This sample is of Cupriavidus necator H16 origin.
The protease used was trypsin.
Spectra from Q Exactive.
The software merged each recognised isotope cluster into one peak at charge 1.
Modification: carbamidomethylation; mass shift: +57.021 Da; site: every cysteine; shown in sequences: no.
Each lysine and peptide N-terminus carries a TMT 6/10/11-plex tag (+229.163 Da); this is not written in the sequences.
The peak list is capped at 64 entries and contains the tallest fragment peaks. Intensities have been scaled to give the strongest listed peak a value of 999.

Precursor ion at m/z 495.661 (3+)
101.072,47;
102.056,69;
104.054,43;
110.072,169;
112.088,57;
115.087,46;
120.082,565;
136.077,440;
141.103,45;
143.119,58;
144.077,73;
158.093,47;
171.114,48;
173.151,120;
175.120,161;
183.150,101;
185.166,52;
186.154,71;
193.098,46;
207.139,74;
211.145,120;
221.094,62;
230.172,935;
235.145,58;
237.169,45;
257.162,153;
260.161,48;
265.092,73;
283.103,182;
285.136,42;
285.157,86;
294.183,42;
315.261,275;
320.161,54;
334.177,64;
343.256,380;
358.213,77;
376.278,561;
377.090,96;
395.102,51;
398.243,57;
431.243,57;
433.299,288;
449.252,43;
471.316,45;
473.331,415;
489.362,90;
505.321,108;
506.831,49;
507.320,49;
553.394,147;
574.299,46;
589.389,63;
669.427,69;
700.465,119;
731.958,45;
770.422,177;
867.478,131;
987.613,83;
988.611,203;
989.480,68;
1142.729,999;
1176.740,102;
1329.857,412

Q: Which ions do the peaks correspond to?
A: 112.088 -> immonium R-NH3, 120.082 -> immonium F, 230.172 -> intact tag, 237.169 -> y2(2+), 315.261 -> a1, 343.256 -> b1, 358.213 -> int. PLF, 376.278 -> y1, 473.331 -> y2, 506.831 -> b7(2+), 553.394 -> b3, 669.427 -> y4-NH3, 700.465 -> b4, 1142.729 -> y8

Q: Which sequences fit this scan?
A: IPLFVGRPK
Confidence in the match: 95%